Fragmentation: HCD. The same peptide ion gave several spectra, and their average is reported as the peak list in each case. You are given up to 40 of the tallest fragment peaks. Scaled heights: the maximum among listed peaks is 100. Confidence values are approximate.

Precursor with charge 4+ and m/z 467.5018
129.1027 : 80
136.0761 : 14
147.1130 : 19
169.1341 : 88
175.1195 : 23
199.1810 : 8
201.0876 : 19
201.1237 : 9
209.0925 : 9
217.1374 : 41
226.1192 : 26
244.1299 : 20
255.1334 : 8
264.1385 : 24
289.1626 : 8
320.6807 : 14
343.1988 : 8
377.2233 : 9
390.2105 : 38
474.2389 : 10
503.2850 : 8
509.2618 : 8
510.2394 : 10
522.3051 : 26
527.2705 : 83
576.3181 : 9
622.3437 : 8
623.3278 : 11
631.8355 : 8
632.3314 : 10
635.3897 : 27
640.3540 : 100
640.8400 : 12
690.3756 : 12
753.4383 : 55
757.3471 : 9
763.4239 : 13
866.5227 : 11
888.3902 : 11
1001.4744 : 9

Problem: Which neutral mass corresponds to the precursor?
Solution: M = (m/z − 1.00728) × 4 = 1865.978 Da.

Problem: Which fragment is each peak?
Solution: 175.12 y1 +R | 289.16 y2 +N | 390.21 y3 +T | 527.27 y4 +H | 264.14 y4(2+) | 640.35 y5 +L | 320.68 y5(2+) | 753.44 y6 +I | 377.22 y6(2+) | 866.52 y7 +I | 576.32 y10(2+) +NGN | 640.84 y11(2+) +E | 690.38 y12(2+) +V | 503.29 y13(3+) +K | 1001.47 b9 | 509.26 y4-18 | 510.24 y4-17 | 255.13 y4-18(2+) | 622.34 y5-18 | 623.33 y5-17 | 631.84 y11-18(2+) | 632.33 y11-17(2+) | 217.14 a2 | 244.13 int. DK | 343.20 int. DKV | 474.24 int. MDKV

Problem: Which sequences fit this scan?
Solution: LMDKVENGNIILHTNR, probability 99%